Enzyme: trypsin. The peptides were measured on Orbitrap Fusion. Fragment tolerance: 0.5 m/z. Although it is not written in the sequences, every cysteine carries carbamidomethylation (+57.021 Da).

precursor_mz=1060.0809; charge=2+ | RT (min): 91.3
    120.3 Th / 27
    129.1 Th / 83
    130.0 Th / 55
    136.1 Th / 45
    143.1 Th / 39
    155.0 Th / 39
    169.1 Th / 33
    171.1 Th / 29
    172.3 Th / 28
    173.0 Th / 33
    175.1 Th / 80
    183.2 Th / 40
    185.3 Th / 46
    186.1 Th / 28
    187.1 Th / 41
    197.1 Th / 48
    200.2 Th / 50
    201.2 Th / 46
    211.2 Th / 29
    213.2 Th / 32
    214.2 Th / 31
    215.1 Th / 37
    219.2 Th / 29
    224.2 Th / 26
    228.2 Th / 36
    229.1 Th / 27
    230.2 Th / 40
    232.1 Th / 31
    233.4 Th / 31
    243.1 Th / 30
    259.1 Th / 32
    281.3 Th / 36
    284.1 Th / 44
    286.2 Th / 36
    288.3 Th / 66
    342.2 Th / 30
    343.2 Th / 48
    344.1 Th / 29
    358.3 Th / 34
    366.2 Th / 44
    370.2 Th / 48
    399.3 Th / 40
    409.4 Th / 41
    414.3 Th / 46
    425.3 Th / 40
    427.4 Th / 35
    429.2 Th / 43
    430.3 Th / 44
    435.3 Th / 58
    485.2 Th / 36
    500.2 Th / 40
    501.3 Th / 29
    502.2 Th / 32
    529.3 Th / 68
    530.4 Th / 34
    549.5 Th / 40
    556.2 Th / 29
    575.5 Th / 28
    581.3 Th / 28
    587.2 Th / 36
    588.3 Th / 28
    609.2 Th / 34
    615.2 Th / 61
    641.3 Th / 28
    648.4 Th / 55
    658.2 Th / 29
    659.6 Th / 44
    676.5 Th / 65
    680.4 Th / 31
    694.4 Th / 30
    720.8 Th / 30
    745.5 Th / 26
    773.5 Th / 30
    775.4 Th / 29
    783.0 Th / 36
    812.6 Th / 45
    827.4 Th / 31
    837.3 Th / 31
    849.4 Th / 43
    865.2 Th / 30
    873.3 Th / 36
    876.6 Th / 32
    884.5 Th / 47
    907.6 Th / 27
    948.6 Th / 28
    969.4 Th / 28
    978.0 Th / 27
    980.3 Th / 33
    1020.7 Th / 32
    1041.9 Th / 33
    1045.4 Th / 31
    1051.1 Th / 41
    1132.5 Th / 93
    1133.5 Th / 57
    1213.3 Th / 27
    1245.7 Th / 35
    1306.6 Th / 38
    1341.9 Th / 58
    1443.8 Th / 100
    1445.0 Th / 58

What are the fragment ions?
1443.8 y(13) | 1132.5 y(10) | 175.1 y(1) | 529.3 b(5) | 676.5 b(6) | 435.3 y(3) | 1445.0 y(13) 13C | 1133.5 y(10) 13C | 648.4 y(5) | 343.2 b(3) | 414.3 b(4) | 136.1 imm. Y | 849.4 y(7) | 1051.1 precursor-H2O^2 | 1245.7 y(11) | 773.5 b(7) | 948.6 y(8) | 120.3 imm. F | 224.2 b(2)-H2O | 745.5 a(7)

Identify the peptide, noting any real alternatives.
* KLTADFPTIALVNSVNPYR - 99%

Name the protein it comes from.
Threonine synthase (thrC, A0R220), residues 151 to 169.

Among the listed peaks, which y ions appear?
y1, y3, y5, y7, y8, y10, y11 and y13.

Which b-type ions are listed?
b3, b4, b5, b6 and b7.